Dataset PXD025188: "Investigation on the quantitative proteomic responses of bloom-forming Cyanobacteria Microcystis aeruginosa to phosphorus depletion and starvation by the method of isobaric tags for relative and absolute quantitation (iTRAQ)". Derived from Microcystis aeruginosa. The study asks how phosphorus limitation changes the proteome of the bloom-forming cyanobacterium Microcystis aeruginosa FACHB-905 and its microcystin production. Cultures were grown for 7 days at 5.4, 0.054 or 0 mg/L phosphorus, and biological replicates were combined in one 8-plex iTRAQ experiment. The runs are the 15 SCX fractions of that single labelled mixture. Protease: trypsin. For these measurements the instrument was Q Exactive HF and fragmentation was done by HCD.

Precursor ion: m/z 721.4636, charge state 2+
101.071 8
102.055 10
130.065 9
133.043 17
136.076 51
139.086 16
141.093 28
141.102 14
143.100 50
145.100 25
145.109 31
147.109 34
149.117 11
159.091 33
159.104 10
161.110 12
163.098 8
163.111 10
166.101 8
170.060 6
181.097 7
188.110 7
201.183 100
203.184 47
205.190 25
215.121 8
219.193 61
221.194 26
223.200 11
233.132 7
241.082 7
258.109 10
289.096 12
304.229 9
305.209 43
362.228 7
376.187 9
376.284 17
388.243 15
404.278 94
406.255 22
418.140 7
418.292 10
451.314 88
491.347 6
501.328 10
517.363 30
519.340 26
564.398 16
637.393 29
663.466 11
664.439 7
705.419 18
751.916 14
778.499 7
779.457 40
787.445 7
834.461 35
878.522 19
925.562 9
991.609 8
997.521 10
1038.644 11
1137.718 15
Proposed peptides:
#1 [iTRAQ8plex]-VLFDVLK[iTRAQ8plex], 99%
PTMs: an iTRAQ 8-plex tag on the N-terminus and an iTRAQ 8-plex tag on K7 | Chemical formula: C55[13C]14H116N14[15N]2O16 | Monoisotopic mass: 1440.9166 Da | Share of listed intensity explained: 30% | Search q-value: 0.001 | Protein match: Putative oxidoreductase (MAE_11790, B0JSV7) | Residues: 109-115 | Protein's organism: Microcystis aeruginosa | Precursor neutral mass: 1440.913 Da | Order taken from the database: none
Ion assignments: y1 at 451.314; y2 at 564.398; y3 at 663.466; y4 at 778.499; y5 at 925.562; y6 at 1038.644; b1 at 404.278; b2 at 517.363; b3 at 664.439; b4 at 779.457; b5 at 878.522; b6 at 991.609; a1 at 376.284; internal LFD at 376.187; cleaved tag at 305.209